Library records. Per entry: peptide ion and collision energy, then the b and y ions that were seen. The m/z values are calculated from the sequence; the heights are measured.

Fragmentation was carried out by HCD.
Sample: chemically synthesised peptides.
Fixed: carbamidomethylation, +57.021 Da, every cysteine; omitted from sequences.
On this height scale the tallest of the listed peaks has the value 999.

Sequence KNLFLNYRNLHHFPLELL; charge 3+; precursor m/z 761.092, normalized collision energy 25
132.102 341 y1
245.186 361 y2
584.365 377 y5
638.862 88 b10²⁺
707.391 162 b11²⁺
775.921 372 b12²⁺
776.425 283 y12²⁺
849.455 999 b13²⁺
868.493 99 y7
954.523 270 b15²⁺
963.523 108 y15²⁺
1019.044 777 b16²⁺
1020.065 491 y16²⁺
1075.587 271 b17²⁺
1077.086 436 y17²⁺

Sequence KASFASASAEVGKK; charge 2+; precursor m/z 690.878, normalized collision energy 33
147.113 438 y1
200.139 402 b2
275.208 205 y2
287.171 246 b3
332.229 503 y3
431.298 633 y4
434.240 201 b4
505.277 270 b5
560.340 127 y5
591.312 191 y12²⁺
592.309 120 b6
626.830 333 y13²⁺
631.377 104 y6
663.346 180 b7
718.409 354 y7
789.446 290 y8
821.415 210 b9
876.479 954 y9
947.516 809 y10
950.458 477 b10
1049.526 302 b11
1094.584 341 y11
1106.548 257 b12
1181.616 999 y12
1234.643 146 b13
1252.653 649 y13

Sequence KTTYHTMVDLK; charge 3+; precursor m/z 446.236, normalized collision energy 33
147.113 643 y1
230.150 17 b2
260.197 999 y2
303.170 4 y5²⁺
316.164 74 b5²⁺
331.198 6 b3
353.694 4 y6²⁺
366.687 108 b6²⁺
375.224 101 y3
422.223 90 y7²⁺
432.208 41 b7²⁺
474.292 95 y4
481.742 21 b8²⁺
494.261 46 b4
503.755 45 y8²⁺
539.255 71 b9²⁺
554.279 41 y9²⁺
595.797 57 b10²⁺
604.803 71 y10²⁺
605.333 113 y5
631.320 55 b5
706.380 153 y6
732.367 18 b6
843.439 64 y7
863.408 17 b7
962.476 6 b8
1006.503 24 y8
1077.503 18 b9

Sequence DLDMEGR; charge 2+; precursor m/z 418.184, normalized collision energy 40
175.119 999 y1
229.118 249 b2
232.140 937 y2
361.183 333 y3
492.223 960 y4
607.250 946 y5

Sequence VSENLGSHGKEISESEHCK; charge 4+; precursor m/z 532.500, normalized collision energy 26
147.113 21 y1
187.108 151 b2
444.202 29 y3
528.907 98 y14³⁺
566.602 75 y15³⁺
604.616 166 y16³⁺
647.630 389 y17³⁺
652.301 27 y11²⁺
660.277 66 y5
676.641 999 y18³⁺
792.857 173 y14²⁺
849.399 28 y15²⁺
876.352 62 y7
906.421 28 y16²⁺

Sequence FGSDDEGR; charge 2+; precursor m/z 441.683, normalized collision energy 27
205.097 263 b2
361.183 129 y3
476.210 90 y4
591.237 178 y5
678.269 521 y6
735.290 999 y7